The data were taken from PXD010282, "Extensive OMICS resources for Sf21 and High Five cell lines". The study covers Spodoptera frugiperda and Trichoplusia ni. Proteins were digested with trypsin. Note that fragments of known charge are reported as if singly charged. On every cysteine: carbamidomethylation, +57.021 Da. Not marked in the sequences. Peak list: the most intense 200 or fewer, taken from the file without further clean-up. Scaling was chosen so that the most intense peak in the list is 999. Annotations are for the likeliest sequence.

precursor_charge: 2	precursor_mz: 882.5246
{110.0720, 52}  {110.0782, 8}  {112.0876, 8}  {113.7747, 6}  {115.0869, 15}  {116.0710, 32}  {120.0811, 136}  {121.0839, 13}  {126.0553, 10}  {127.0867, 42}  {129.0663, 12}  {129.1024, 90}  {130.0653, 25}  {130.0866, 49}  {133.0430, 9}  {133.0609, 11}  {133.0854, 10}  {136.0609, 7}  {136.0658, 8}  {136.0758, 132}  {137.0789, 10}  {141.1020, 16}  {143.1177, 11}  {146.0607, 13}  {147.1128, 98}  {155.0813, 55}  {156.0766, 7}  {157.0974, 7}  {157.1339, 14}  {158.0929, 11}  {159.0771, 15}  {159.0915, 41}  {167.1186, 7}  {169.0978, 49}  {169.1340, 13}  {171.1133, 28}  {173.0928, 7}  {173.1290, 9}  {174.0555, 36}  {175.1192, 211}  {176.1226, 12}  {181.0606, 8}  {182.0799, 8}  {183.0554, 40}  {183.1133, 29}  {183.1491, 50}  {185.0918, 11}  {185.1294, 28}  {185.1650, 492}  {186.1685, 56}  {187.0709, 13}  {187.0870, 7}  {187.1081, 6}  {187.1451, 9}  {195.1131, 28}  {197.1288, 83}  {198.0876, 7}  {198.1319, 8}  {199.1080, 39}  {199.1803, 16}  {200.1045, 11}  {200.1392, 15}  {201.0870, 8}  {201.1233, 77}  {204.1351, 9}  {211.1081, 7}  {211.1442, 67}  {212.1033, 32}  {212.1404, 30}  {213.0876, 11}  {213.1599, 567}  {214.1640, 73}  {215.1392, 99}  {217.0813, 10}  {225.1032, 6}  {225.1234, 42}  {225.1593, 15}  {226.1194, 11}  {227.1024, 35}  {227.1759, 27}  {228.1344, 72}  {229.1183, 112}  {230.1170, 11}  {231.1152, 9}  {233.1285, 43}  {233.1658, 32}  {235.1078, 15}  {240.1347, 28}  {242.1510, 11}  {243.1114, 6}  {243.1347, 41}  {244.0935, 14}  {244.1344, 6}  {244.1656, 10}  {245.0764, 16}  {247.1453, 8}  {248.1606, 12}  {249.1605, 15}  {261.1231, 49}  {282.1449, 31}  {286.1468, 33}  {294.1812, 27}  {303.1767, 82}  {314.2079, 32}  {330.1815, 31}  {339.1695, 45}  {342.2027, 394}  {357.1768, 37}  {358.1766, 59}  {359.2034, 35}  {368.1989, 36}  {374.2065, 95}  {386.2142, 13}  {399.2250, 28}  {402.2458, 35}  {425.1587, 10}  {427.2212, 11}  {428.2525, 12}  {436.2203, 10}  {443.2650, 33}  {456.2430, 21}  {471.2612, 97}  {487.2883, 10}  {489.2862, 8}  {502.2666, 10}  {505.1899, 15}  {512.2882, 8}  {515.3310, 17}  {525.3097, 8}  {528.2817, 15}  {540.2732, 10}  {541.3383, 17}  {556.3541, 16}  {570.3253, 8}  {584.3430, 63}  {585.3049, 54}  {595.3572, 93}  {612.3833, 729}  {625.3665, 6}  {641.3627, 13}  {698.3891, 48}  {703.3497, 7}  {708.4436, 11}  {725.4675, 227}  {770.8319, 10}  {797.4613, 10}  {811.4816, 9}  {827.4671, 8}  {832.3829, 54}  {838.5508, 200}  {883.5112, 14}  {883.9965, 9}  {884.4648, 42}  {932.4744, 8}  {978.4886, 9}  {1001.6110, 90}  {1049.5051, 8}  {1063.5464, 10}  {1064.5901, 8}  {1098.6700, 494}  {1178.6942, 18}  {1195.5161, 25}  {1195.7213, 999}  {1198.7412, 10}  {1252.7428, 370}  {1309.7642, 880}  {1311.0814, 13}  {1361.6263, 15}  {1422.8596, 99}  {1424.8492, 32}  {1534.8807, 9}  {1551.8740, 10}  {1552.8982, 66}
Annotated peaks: 175.1192 y1, 303.1767 y2, 402.2458 y3, 515.3310 y4, 612.3833 y5, 725.4675 y6, 838.5508 y7, 1001.6110 y8, 1098.6700 y9, 1195.7213 y10, 1252.7428 y11, 1309.7642 y12, 1422.8596 y13, 213.1599 b2, 342.2027 b3, 158.0929 y1-NH3, 595.3572 y5-NH3, 708.4436 y6-NH3, 1178.6942 y10-NH3, 185.1650 a2, 314.2079 a3, 127.0867 internal-GP-CO, 143.1177 internal-IG-CO, 155.0813 internal-GP, 167.1186 internal-PP-CO, 171.1133 internal-IG, 183.1491 internal-LP-CO, 195.1131 internal-PP, 199.1803 internal-LL-CO, 200.1392 internal-VQ-CO, 201.1233 internal-VE-CO, 211.1081 internal-VE-H2O, 211.1442 internal-LP, 212.1033 internal-GGP, 215.1392 internal-EI-CO, 225.1234 internal-EI-H2O, 227.1759 internal-LL, 228.1344 internal-VQ, 229.1183 internal-VE, 233.1285 internal-PY-CO, 243.1347 internal-EI, 261.1231 internal-PY, 357.1768 internal-EIGG, 358.1766 internal-PPY, 374.2065 internal-PYL, 399.2250 internal-VEIG, 471.2612 internal-PPYL, 487.2883 internal-PYLL, 584.3430 internal-PPYLL, 112.0876 imm. R-NH3, 136.0758 imm. Y, 137.0789 imm. Y 13C, 176.1226 y1 13C, 186.1685 a2 13C, 214.1640 b2 13C
First choice: LVEIGGPPYLLPLVQR
Reliability: high, 99%
Modified residues: none; Elemental formula: C84H138N20O21; Theoretical neutral mass: 1763.0345 Da; Error: +0.1 ppm; Explained intensity: 76%; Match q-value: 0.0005; Neutral mass: 1763.035 Da